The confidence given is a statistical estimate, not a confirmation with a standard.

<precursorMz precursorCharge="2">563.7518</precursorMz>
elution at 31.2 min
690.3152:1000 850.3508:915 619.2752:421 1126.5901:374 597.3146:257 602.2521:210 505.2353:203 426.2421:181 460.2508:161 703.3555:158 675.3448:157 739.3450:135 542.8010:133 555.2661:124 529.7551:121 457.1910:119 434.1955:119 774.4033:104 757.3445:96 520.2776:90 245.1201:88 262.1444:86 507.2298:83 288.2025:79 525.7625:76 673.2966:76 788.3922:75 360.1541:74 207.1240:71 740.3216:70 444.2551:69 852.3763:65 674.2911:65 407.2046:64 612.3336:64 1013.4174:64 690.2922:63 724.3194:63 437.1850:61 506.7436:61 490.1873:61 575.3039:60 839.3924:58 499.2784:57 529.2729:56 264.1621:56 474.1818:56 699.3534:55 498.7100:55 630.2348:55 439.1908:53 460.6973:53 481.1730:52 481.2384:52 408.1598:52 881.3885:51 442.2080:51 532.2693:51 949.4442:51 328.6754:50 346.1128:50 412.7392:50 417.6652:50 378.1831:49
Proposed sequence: IYC(cam)ANAGDSR
Estimated probability: 60%
Next best: LYC(cam)ANAGDSR (35%)
Neutral mass: 1125.489 Da
Assignments for the leading candidate:
245.12 y2-NH3
360.15 y3-NH3
434.20 y4
437.19 b3
505.24 y5
602.25 y6-NH3
619.28 y6
673.30 y7-NH3
690.32 y7
850.35 y8
1013.42 y9

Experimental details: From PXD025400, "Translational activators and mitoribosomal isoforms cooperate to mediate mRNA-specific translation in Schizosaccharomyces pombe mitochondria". Sample source (organism): Schizosaccharomyces pombe 927. The sample: material: mitochondria; extract: anti-cMyc immunoprecipitate. The proteins were cleaved with trypsin. The mass spectrometer was timsTOF Pro.